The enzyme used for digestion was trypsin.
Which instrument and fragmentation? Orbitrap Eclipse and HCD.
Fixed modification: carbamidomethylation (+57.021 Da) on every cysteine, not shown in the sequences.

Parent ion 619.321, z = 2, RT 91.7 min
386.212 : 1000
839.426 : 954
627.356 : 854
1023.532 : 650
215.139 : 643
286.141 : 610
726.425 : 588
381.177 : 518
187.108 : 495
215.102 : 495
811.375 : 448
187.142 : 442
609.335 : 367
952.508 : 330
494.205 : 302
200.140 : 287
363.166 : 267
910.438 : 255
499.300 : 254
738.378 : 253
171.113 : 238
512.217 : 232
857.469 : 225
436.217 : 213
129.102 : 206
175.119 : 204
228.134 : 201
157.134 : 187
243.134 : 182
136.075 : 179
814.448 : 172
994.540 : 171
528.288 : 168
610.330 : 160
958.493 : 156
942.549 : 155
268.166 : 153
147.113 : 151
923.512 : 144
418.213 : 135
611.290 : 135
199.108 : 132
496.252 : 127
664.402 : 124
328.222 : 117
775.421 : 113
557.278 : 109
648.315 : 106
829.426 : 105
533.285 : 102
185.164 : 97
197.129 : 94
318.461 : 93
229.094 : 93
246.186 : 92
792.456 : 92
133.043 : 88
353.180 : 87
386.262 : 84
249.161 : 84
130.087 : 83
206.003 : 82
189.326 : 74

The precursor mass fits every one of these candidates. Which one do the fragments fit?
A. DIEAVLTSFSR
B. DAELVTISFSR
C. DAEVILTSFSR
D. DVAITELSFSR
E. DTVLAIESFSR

D, DVAITELSFSR. Matched b and y ions: 3 for A, 4 for B, 3 for C, 9 for D and 4 for E.

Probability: 99%
Peak labels:
175.119 y1
496.252 y4
609.335 y5
738.378 y6
839.426 y7
952.508 y8
215.102 b2
286.141 b3
829.426 b8
958.493 b9-H2O
187.108 a2